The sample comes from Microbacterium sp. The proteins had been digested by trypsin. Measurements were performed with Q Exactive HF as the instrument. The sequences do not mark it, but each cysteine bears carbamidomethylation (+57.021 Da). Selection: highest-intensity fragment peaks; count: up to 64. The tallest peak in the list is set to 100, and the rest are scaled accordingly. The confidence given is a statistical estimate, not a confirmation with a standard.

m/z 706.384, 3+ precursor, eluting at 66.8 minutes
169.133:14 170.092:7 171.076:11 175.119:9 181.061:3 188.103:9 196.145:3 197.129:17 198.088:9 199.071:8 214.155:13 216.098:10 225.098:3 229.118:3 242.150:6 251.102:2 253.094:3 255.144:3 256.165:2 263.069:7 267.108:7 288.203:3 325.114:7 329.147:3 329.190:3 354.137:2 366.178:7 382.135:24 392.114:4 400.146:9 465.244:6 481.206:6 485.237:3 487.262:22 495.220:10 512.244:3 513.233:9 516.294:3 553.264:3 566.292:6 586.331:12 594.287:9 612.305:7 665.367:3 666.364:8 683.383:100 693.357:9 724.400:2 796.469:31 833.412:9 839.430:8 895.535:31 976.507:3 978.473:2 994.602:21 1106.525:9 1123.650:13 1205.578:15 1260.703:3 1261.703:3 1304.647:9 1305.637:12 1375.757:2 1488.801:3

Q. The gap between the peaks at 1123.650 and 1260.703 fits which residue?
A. Measured gap 137.053 versus residue mass 137.059: a match to histidine (H).

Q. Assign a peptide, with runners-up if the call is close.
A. QSGSGLVLDHEVVLPVGTGPR
Conf.: 99%

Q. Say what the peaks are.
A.
mz,ion
175.119,y(1) +R
329.190,y(3) +GP
487.262,y(5) +GT
586.331,y(6) +V
683.383,y(7) +P
796.469,y(8) +L
895.535,y(9) +V
994.602,y(10) +V
1123.650,y(11) +E
1260.703,y(12) +H
1488.801,y(14) +LD
216.098,b(2) +QS
255.144,y(2)-NH3
665.367,y(7)-H2O
666.364,y(7)-NH3
198.088,b(2)-H2O
199.071,b(2)-NH3
400.146,b(5)-NH3
512.244,b(6)-H2O
513.233,b(6)-NH3
612.305,b(7)-NH3
724.400,b(8)-H2O
839.430,b(9)-H2O
1106.525,b(11)-NH3
553.264,b(11)-H2O(2+)
1205.578,b(12)-NH3
1304.647,b(13)-NH3
188.103,a(2)
169.133,int. PV-CO
197.129,int. PV
225.098,int. DH-CO
229.118,int. LD
253.094,int. DH
267.108,int. HE
366.178,int. LDH
382.135,int. DHE
465.244,int. VLDH
481.206,int. DHEV
495.220,int. LDHE
1261.703,y(12) 13C

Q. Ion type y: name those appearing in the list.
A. y1, y3, y5, y6, y7, y8, y9, y10, y11, y12 and y14.

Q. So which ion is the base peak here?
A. Peak m/z 683.383 -> y(7): the last 7 residues (PVGTGPR), charge 1+.

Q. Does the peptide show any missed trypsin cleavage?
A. Count: 0.